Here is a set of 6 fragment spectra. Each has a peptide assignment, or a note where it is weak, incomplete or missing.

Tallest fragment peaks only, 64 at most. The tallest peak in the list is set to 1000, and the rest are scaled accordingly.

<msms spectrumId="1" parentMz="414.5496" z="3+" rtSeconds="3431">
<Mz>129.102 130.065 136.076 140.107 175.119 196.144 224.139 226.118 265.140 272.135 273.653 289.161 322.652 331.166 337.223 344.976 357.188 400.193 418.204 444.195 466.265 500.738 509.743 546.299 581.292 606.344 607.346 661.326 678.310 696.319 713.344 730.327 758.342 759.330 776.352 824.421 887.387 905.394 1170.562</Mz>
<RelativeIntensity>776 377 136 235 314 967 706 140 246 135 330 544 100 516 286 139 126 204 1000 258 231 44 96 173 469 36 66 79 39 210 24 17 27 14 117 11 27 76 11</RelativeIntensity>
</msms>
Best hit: not identified

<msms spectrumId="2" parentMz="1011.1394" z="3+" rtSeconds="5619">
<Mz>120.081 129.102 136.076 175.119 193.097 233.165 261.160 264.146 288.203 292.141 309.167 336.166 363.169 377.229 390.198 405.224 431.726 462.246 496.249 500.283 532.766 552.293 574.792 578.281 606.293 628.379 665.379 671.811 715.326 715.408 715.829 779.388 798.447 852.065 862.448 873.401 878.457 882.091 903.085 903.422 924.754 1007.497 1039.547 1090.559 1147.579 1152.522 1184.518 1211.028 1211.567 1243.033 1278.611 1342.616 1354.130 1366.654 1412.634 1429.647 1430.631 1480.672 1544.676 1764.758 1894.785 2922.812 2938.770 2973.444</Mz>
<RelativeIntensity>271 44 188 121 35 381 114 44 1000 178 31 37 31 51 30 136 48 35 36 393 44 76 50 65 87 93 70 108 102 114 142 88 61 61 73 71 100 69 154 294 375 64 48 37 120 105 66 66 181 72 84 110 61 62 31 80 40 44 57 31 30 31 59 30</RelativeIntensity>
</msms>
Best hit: FLPGHLGM(+15.99)GLVEGYDSMGYEM(+15.99)SKPDLR
Reliability: 0.99
Assignments: [(120.081, "imm(F)"), (136.076, "imm(Y)"), (175.119, "y1"), (233.165, "a2"), (261.160, "b2"), (288.203, "y2"), (292.141, "internal-PGH"), (363.169, "internal-M(+15.99)SK"), (405.224, "internal-LPGH"), (431.726, "y7^2"), (462.246, "internal-PGHLG"), (496.249, "y8^2"), (500.283, "y4"), (552.293, "b5"), (606.293, "y10^2"), (628.379, "y5"), (665.379, "b6"), (671.811, "y11^2"), (715.326, "y12^2"), (715.408, "y6"), (715.829, "y12^2 13C"), (798.447, "y7-CH4SO"), (862.448, "y7"), (1039.547, "b10"), (1090.559, "y9-CH4SO"), (1147.579, "y10-CH4SO"), (1211.567, "y10"), (1278.611, "y11-CH4SO"), (1342.616, "y11"), (1429.647, "y12"), (1480.672, "y13-CH4SO"), (1544.676, "y13"), (1764.758, "y15")]

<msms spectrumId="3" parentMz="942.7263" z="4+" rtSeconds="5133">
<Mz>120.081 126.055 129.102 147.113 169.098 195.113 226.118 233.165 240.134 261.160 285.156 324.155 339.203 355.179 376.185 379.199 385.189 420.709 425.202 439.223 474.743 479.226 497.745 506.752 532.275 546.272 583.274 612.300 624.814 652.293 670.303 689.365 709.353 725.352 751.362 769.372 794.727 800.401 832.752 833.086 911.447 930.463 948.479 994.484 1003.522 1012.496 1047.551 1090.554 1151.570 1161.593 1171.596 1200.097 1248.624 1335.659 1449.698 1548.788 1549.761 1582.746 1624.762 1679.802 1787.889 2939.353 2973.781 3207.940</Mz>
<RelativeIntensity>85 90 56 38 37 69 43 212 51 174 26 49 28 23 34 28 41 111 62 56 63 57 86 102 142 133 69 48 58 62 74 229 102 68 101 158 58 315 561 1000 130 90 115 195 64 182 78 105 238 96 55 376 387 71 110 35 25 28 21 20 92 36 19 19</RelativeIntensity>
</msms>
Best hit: IFPPETSASVAATPPPSTASAPAAVNSSASADKPLSNMK
Reliability: 0.90
Assignments: [(120.081, "imm(F)"), (129.102, "y1-H2O"), (147.113, "y1"), (169.098, "internal-AP"), (195.113, "internal-PP"), (233.165, "a2"), (240.134, "internal-APA"), (261.160, "b2"), (285.156, "internal-AVN"), (324.155, "internal-PPE"), (339.203, "internal-PAAV"), (379.199, "internal-PPPS"), (425.202, "internal-PPET"), (479.226, "y4"), (583.274, "internal-PPETSA"), (624.814, "y12^2"), (689.365, "y6"), (725.352, "y14^2"), (800.401, "y25^3"), (832.752, "y26^3"), (833.086, "y26^3 13C"), (930.463, "b9"), (1003.522, "y9"), (1090.554, "y10"), (1151.570, "y24^2"), (1161.593, "y11"), (1171.596, "b12"), (1200.097, "y25^2"), (1248.624, "y12"), (1335.659, "y13"), (1449.698, "y14"), (1787.889, "y18")]

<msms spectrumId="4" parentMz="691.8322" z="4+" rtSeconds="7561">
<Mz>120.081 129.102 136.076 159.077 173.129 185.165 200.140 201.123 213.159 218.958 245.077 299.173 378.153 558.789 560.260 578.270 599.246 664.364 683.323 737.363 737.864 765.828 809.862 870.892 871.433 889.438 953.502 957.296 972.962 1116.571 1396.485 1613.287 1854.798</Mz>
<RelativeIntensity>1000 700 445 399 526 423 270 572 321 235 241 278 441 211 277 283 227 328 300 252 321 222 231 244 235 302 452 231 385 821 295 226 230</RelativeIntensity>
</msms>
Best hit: M(+15.99)VMISLEGEDGLDEIYSFSESLRK
Reliability: 0.50
Alternatives: MVM(+15.99)ISLEGEDGLDEIYSFSESLRK (confidence 0.35)
The peaks do not settle the modification site.
Assignments for the first candidate: [(120.081, "imm(F)"), (129.102, "y1-H2O"), (136.076, "imm(Y)"), (173.129, "internal-IS-CO"), (200.140, "y3-NH3^2"), (201.123, "internal-IS"), (245.077, "internal-ED"), (378.153, "b3"), (558.789, "y9^2"), (560.260, "b5-H2O"), (578.270, "b5"), (737.363, "y12^2"), (737.864, "y12^2 13C"), (953.502, "y8"), (972.962, "y17^2"), (1116.571, "y9")]

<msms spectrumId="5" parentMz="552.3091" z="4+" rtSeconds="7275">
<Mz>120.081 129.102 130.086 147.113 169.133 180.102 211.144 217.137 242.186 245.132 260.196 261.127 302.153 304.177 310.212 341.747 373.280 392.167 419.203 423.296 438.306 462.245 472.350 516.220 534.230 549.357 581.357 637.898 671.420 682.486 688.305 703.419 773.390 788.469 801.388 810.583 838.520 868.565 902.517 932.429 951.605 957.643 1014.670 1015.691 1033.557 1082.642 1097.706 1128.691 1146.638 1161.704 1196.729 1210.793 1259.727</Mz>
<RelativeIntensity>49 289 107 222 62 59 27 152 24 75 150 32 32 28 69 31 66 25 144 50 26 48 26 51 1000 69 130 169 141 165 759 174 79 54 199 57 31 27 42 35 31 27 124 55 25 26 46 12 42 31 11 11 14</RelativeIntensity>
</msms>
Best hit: RFDDPGLMLM(+15.99)GFKPLVLLK
Reliability: 0.99
Assignments: [(120.081, "imm(F)"), (129.102, "y1-H2O"), (130.086, "y1-NH3"), (147.113, "y1"), (211.144, "internal-PL"), (217.137, "internal-LM-CO"), (242.186, "y2-H2O"), (245.132, "internal-LM"), (260.196, "y2"), (261.127, "internal-LM(+15.99)"), (302.153, "internal-GLM"), (304.177, "b2"), (310.212, "internal-PLV"), (341.747, "y6^2"), (373.280, "y3"), (392.167, "internal-MLM(+15.99)"), (419.203, "b3"), (423.296, "internal-PLVL"), (438.306, "internal-KPLV"), (472.350, "y4"), (516.220, "b4-H2O"), (534.230, "b4"), (549.357, "y10-CH4SO^2"), (581.357, "y10^2"), (637.898, "y11^2"), (671.420, "y12-CH4SO^2"), (682.486, "y6"), (688.305, "b6"), (703.419, "y12^2"), (773.390, "a7"), (788.469, "y14^2"), (801.388, "b7"), (810.583, "y7"), (932.429, "b8"), (957.643, "y8"), (1014.670, "y9"), (1097.706, "y10-CH4SO"), (1161.704, "y10"), (1210.793, "y11-CH4SO")]

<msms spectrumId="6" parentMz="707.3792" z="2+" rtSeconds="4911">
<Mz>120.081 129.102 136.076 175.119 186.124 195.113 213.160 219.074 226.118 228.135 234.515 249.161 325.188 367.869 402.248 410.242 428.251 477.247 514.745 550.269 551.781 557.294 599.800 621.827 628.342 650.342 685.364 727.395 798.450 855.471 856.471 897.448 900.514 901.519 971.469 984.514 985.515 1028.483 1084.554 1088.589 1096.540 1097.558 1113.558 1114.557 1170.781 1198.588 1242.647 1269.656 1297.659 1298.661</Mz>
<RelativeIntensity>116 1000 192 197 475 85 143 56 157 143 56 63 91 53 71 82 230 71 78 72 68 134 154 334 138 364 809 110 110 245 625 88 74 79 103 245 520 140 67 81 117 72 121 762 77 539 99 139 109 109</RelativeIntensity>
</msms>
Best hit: none found

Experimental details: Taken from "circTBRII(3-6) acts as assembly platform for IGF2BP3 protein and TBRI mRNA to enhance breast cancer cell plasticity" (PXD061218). Sampled organism(s): Homo sapiens. Recorded for this sample: strain: MDA-MB-231; material: cell lysate; extract: RNA pull-down with biotinylated antisense probe, on-bead tryptic digest. Enzyme used for proteolysis: trypsin. The measurements used Orbitrap Exploris 480 as the mass spectrometer and HCD for fragmentation.